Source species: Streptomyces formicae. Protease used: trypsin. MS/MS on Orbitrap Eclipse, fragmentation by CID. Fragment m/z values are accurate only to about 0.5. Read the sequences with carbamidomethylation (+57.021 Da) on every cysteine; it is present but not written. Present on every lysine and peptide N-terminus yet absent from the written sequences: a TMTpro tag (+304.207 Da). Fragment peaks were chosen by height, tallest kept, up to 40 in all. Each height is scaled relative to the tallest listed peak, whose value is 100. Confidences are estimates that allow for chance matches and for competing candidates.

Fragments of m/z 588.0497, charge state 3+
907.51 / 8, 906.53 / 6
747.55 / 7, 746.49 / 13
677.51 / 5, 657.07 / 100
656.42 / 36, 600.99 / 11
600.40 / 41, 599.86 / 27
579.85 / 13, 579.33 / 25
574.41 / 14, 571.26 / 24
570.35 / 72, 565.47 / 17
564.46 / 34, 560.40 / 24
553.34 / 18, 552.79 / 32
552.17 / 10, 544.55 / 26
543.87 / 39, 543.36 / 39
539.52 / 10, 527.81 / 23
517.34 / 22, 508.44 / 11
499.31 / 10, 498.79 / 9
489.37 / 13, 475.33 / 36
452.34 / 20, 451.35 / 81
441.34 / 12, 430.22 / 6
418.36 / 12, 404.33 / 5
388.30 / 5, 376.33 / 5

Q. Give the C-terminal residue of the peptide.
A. Lysine (K).

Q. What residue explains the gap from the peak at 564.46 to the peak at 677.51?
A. The gap equals 113.05 and corresponds to leucine or isoleucine (L/I), which has a residue mass of 113.08.

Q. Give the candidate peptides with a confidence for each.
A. GLVPLTEALLK
Confidence: very strong

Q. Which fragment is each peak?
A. 451.35 is y1+, 543.36 is b8++, 656.42 is b10++, 475.33 is b2+, 564.46 is y2+, 599.86 is b9++, 452.34 is y1+ isotope, 574.41 is b3+, 498.79 is b7-H2O++, 430.22 is y5-H2O++, 677.51 is y3+

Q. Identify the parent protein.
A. Probable DNA 3'-5' helicase RecG (KY5_5747, A0A291QH50), residues 199 to 209.

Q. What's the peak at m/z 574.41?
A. Peak at m/z 574.41, assigned b3+: the first 3 residues (GLV), charge 1+.

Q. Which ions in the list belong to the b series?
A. b2, b3, b8, b9 and b10.

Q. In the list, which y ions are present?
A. y1, y2 and y3.